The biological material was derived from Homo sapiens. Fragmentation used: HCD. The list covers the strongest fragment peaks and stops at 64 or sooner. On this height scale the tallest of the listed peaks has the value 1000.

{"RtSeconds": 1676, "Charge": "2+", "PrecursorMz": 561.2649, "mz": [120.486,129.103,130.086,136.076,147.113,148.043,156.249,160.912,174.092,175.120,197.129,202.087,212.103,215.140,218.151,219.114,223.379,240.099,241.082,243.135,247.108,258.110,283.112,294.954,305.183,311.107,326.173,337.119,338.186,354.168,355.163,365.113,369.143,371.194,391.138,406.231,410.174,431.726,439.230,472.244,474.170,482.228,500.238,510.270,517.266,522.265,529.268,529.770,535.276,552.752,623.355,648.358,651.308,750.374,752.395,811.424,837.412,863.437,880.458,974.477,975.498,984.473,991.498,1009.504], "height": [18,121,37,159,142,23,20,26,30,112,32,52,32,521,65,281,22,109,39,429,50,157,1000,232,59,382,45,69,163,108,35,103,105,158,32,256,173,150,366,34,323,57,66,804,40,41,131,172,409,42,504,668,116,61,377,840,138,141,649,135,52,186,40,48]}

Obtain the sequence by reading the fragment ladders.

Taking the precursor at m/z 561.2649 with its charge of 2+, we get a neutral mass of 1120.515 Da.

y ladder, starting at 19.018 for water plus a proton, read from the C-terminus:
y1 147.113: +128.095 = K
y2 218.151: +71.038 = A
y3 305.183: +87.032 = S
y4 406.231: +101.048 = T
y5 535.276: +129.045 = E
y6 648.358: +113.082 = L/I
y7 811.424: +163.066 = Y
Final y -> MH+: 310.10 = a gap consistent with M(+15.99) + Y

b ladder, read from the N-terminal end, beginning with a proton (1.007):
b2 311.107: +310.100 = a gap consistent with M(+15.99) + Y
b3 474.170: +163.063 = Y

Putting the steps together: (310.100 Da)YLETSAK. This is not a full sequence. Any L could be I.

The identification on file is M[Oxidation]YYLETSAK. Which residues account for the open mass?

- M[Oxidation]Y: calculated 310.099, observed 310.100
Whole peptide: calculated 1120.511 Da, measured 1120.515.

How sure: confident
Annotated peaks:
- 283.112: a2
- 811.424: y7
- 648.358: y6
- 535.276: y5
- 311.107: b2
- 474.170: b3
- 406.231: y4
- 410.174: b3-CH4SO
- 529.770: parent-CH4SO++ isotope
- 136.076: imm Y
- 147.113: y1
- 529.268: parent-CH4SO++
- 129.103: y1-H2O
- 218.151: y2
- 305.183: y3
- 247.108: b2-CH4SO
- 552.752: parent-NH3++
- 517.266: y5-H2O
- 130.086: y1-NH3